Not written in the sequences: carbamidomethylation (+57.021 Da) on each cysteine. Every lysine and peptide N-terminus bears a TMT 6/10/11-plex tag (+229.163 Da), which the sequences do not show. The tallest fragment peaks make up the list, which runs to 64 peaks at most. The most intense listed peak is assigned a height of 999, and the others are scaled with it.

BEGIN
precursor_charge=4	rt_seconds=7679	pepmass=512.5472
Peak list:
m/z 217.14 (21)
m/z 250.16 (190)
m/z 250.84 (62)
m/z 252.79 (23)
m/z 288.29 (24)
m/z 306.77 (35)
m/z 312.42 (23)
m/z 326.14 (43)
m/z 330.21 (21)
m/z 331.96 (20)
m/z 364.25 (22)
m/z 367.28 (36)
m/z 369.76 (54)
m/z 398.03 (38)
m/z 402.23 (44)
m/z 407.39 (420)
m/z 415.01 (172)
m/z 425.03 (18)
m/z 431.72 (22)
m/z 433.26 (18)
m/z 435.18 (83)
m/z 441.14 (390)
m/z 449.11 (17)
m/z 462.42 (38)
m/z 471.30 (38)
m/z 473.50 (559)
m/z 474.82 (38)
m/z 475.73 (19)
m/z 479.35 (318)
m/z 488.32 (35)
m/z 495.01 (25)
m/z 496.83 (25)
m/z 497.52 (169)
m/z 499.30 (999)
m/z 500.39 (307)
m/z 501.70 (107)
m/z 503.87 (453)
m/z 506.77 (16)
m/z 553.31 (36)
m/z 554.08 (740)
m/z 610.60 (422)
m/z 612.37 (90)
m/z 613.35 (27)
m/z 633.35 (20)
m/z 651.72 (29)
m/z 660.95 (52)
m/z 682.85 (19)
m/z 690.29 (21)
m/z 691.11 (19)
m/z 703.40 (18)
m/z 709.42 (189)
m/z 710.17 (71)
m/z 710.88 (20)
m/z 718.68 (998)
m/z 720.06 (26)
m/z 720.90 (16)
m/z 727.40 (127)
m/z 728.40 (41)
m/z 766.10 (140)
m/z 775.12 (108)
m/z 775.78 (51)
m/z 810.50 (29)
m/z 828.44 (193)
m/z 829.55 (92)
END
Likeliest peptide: HHFLTQLLTDLPNLR (confidence 99%)
Elemental formula: C91[13C]4H152N25[15N]O24 | Error: +1.0 ppm | Intensity explained: 75% | Bond coverage: 10 of 14 | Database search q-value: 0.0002
Explained peaks: y2 at 288.29, y3 at 402.23, y4 at 499.30, y4++ at 250.16, y5 at 612.37, y6 at 727.40, y7 at 828.44, y7++ at 415.01, y8++ at 471.30, b1 at 367.28, b3++ at 326.14, b6++ at 497.52, b7++ at 554.08, b8++ at 610.60, b8+++ at 407.39, b9++ at 660.95, b9+++ at 441.14, b10++ at 718.68, b10+++ at 479.35, b11++ at 775.12, b11-H2O++ at 766.10, y6-H2O or b10-H2O++ at 709.42, y4 M+1 at 500.39, y5 M+1 at 613.35, y6 M+1 at 728.40, y7 M+1 at 829.55

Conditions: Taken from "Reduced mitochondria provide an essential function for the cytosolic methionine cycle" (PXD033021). The sample analysed here came from Paratrimastix pyriformis. Recorded for this sample: material: cells; tmt channels: differential centrifugation subcellular fractions (LOPIT). Enzymatic digestion was performed using trypsin. Recorded with CID fragmentation (instrument: Orbitrap Fusion). Expect fragment mass errors of up to 0.5 m/z.